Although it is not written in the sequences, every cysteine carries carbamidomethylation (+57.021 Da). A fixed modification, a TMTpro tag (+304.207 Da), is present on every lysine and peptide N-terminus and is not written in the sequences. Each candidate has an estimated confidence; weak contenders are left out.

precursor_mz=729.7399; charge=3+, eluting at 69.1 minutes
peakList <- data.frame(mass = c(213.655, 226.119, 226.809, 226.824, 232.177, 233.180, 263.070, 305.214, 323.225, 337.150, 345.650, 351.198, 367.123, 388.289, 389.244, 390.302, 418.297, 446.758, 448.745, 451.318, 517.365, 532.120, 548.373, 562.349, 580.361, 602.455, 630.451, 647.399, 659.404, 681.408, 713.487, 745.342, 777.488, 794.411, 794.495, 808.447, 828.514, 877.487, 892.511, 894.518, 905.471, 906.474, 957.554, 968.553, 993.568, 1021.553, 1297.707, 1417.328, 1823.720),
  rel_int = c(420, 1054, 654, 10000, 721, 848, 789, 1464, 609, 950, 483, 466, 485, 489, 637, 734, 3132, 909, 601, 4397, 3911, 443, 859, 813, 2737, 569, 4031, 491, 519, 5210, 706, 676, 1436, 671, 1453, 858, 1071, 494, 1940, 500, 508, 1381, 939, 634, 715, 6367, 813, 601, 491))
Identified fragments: 451.318 [y1 +K] | 580.361 [y2 +E] | 681.408 [y3 +T] | 794.495 [y4 +L] | 968.553 [y6 +SS] | 418.297 [b1 +I] | 517.365 [b2 +V] | 630.451 [b3 +I] | 777.488 [b4 +M[Oxidation]] | 892.511 [b5 +D] | 1021.553 [b6 +E] | 562.349 [y2-H2O] | 713.487 [b4-CH4SO] | 828.514 [b5-CH4SO] | 957.554 [b6-CH4SO] | 390.302 [a1] | 602.455 [a3] | 263.070 [int M[Oxidation]D] | 305.214 [intact tag]
Top candidate: IVIM[Oxidation]DEPTSSLTEK - firm, 99%
Mods: oxidation on M4 | Molecular formula: C83[13C]14H165N17[15N]4O32S | Calculated mass: 2186.2001 Da | Error: -1.0 ppm | Share of listed intensity explained: 59%

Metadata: The digestion used trypsin. These spectra were measured on Orbitrap Fusion Lumos.